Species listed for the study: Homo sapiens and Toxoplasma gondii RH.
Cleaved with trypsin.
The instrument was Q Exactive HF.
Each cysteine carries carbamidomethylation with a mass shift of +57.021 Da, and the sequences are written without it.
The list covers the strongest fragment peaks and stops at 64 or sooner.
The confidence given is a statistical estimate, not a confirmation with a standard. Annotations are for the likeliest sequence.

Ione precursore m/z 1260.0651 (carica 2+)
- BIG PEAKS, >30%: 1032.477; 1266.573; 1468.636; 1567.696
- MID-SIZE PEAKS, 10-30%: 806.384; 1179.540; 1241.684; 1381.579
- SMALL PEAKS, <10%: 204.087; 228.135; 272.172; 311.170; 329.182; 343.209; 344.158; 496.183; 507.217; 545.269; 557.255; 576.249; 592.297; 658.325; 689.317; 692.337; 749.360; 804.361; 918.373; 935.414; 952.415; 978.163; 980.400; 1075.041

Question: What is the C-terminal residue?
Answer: Residue: arginine (R).

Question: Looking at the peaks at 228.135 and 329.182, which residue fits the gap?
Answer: The gap comes to 101.047. The residue that fits is threonine (T), residue mass 101.048.

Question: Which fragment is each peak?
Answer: 272.172 [y2 +PR], 343.209 [y3 +A], 545.269 [y5 +SD], 692.337 [y6 +F], 749.360 [y7 +G], 806.384 [y8 +G], 935.414 [y9 +E], 1032.477 [y10 +P], 1179.540 [y11 +F], 1266.573 [y12 +S], 1468.636 [y14 +SD], 1567.696 [y15 +V], 228.135 [b2 +IN], 329.182 [b3 +T], 952.415 [b8], 311.170 [b3-H2O], 689.317 [b6-H2O], 804.361 [b7-NH3], 344.158 [internal NTQ], 496.183 [internal YSNM], 507.217 [internal NTQY]

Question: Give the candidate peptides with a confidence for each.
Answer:
- INTQYSNMVSDSFPEGGFSDAPR [0.99]

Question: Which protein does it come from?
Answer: Uncharacterized protein (BN1205_053560, B9PYY9, Toxoplasma gondii), residues 95 to 117.

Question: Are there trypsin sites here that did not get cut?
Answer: No, none.

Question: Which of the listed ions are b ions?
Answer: b2, b3 and b8.

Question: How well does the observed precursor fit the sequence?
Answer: With a calculated m/z of 1260.0608, the error comes to +3.4 ppm.